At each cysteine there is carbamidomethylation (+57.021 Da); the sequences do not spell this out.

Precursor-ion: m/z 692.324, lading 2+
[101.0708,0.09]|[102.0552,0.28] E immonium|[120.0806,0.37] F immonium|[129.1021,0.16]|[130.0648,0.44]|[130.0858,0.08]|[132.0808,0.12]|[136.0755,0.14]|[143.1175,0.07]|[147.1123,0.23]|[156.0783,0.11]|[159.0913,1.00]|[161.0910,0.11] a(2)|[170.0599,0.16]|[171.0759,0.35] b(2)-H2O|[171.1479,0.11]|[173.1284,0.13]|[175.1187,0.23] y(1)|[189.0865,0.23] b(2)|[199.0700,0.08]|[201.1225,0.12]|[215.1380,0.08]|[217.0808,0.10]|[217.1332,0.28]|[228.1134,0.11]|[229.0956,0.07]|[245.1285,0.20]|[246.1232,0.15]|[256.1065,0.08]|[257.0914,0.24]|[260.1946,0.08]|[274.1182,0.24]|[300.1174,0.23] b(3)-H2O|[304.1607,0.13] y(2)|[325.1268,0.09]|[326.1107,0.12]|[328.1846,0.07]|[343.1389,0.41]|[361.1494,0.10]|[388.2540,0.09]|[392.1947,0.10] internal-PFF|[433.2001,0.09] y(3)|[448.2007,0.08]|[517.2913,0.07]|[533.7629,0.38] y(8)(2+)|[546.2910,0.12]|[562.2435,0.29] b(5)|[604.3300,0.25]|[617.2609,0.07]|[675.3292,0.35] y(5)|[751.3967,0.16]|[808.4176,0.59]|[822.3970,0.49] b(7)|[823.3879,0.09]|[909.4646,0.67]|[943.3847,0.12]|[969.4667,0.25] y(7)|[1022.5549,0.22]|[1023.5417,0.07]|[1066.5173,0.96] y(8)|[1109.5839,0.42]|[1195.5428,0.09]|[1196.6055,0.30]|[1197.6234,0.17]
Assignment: TSEPFFLEEER
Confidence: 0.99
Modifications: none
Monoisotopic mass: 1382.6354 Da
Backbone bonds with an ion: 9 of 10
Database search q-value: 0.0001
Protein's organism: Marchantia polymorpha
Measured neutral mass: 1382.633 Da
Further peaks fit a co-eluting peptide: WSSLTGFSEQIK (2+), giving y(1) 147.1123, y(2) 260.1946, b(2) 274.1182, b(3) 361.1494, y(3) 388.2540, y(5) 604.3300, y(6) 751.3967, y(7) 808.4176, y(8) 909.4646, y(9) 1022.5549, y(10) 1109.5839, y(11) 1196.6055

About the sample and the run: The specimen is from Marchantia polymorpha. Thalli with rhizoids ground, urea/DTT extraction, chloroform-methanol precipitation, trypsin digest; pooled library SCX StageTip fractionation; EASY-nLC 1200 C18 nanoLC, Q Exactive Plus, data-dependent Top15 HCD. Sample conditions: run type: fraction series; material: thallus with rhizoids; pooled conditions: Tak-1, Tak-2, Mpfer-1, Mpmri-1; extract: strong cation exchange fractionation; fraction: SCX fraction 6. Cleaved with trypsin. Acquisition: HCD on Q Exactive Plus.